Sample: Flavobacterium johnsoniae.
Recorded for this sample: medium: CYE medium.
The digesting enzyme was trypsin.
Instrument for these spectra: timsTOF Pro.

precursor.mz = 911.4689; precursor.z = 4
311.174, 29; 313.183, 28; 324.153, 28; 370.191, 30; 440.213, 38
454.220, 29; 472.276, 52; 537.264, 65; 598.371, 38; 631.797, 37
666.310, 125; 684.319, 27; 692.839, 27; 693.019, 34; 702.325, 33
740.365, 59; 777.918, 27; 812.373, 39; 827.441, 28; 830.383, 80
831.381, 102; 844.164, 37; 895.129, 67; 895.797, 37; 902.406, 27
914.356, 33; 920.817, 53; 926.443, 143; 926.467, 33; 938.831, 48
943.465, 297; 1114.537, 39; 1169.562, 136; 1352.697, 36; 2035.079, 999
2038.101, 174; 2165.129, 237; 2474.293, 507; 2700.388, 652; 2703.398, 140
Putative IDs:
- TVINNC(+57.02)QIPEPNVEPAAAAVIINSDADLDKSVHK [60%]
Precursor neutral mass: 3641.846 Da
Peak annotations: 598.371 -> y5 | 777.918 -> y14^2 | 827.441 -> y15^2 | 2035.079 -> y20 | 2474.293 -> y24 | 2700.388 -> y26 | 702.325 -> b6 | 830.383 -> b7 | 943.465 -> b8 | 1169.562 -> b10 | 684.319 -> b6-18 | 812.373 -> b7-18 | 926.443 -> b8-17 | 311.174 -> int. PNV | 324.153 -> int. PEP | 440.213 -> int. EPNV | 537.264 -> int. PEPNV | 666.310 -> int. PEPNVE